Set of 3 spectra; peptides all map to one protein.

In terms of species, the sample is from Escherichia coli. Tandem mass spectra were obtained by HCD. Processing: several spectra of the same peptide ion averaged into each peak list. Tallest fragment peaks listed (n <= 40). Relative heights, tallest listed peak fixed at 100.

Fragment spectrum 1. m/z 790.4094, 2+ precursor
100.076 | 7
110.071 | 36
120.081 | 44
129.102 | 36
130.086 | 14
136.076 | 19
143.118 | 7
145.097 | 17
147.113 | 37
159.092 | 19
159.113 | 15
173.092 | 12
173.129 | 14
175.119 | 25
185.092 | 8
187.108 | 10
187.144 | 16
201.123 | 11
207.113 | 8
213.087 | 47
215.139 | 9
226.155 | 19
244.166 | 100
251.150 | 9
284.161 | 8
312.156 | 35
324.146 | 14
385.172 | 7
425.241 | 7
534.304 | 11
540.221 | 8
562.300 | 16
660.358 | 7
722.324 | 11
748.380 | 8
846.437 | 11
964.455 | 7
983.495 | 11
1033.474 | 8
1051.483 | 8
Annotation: immonium H at 110.071 | y1-H2O at 129.102 | y1-NH3 at 130.086 | a2 at 145.097 | y1 at 147.113 | immonium W at 159.092 | b2 at 173.092 | y2-H2O at 226.155 | y2 at 244.166 | int. PDV at 312.156 | b4 at 385.172 | int. PDVL at 425.241 | int. HWTD at 540.221 | int. PDVLH at 562.300 | y6 at 660.358 | int. PDVLHW at 748.380 | y7 at 846.437 | y8 at 983.495
Top hit: ATPDVLHWTDSLPK, near certain

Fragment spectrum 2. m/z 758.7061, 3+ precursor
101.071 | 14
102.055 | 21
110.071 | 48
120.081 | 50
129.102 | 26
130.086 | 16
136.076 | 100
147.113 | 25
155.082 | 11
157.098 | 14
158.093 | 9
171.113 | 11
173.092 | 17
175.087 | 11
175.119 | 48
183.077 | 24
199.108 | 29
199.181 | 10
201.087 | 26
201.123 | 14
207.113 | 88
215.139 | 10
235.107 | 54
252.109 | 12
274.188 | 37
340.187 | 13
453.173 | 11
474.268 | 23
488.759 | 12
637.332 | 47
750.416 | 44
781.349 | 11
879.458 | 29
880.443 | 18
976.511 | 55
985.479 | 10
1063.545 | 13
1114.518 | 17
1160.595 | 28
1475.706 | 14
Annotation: immonium E at 102.055 | immonium H at 110.071 | immonium Y at 136.076 | y1-NH3 at 158.093 | int. AE-CO at 173.092 | y1 at 175.119 | int. AE-H2O at 183.077 | int. AE at 201.087 | int. VT at 201.123 | a2 at 207.113 | int. TL at 215.139 | b2 at 235.107 | int. NH at 252.109 | y2 at 274.188 | int. PEL at 340.187 | int. HGEE at 453.173 | y4 at 474.268 | y8++ at 488.759 | y5 at 637.332 | y6 at 750.416 | y7 at 879.458 | y8 at 976.511 | b9 at 985.479 | y9 at 1063.545 | b10 at 1114.518 | y10 at 1160.595 | y13 at 1475.706
Top hit: AYVTLNHGEEPSPELYAEVR, near certain

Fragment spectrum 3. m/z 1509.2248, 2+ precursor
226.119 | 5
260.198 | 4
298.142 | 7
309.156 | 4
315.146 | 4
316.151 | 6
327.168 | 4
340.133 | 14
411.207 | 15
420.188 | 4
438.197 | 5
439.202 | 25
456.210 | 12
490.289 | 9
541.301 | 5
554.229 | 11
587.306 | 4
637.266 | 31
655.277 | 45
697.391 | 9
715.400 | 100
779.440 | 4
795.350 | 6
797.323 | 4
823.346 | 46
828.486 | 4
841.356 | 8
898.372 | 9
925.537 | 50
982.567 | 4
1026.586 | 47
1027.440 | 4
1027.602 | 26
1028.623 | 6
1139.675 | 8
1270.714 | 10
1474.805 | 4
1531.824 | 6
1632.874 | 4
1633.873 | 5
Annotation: int. PGA at 226.119 | y2 at 260.198 | int. VDT-H2O at 298.142 | int. WQ at 315.146 | int. VDT at 316.151 | int. PGAT at 327.168 | b3 at 340.133 | a4 at 411.207 | b4 at 439.202 | int. PGATE at 456.210 | y4 at 490.289 | b5 at 554.229 | b6-H2O at 637.266 | b6 at 655.277 | y7-H2O at 697.391 | y7 at 715.400 | b7-H2O at 823.346 | y8 at 828.486 | b7 at 841.356 | y9 at 925.537 | y10 at 1026.586 | b8 at 1027.440 | y10 isotope at 1027.602 | y10 2nd isotope at 1028.623 | y11 at 1139.675 | y12 at 1270.714 | y14 at 1474.805 | y15 at 1531.824 | y16 at 1632.874 | y16 isotope at 1633.873
Top hit: C(+39.99)PVVDTWWQTETGGFMITPLPGATELK, near certain

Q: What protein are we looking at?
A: Acetyl-coenzyme A synthetase (acs, P27550).

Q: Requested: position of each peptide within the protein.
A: CPVVDTWWQTETGGFMITPLPGATELK (407-433), AYVTLNHGEEPSPELYAEVR (561-580), ATPDVLHWTDSLPK (591-604).

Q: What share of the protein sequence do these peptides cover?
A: The sequence coverage is 61 of 652 residues, equal to 9%.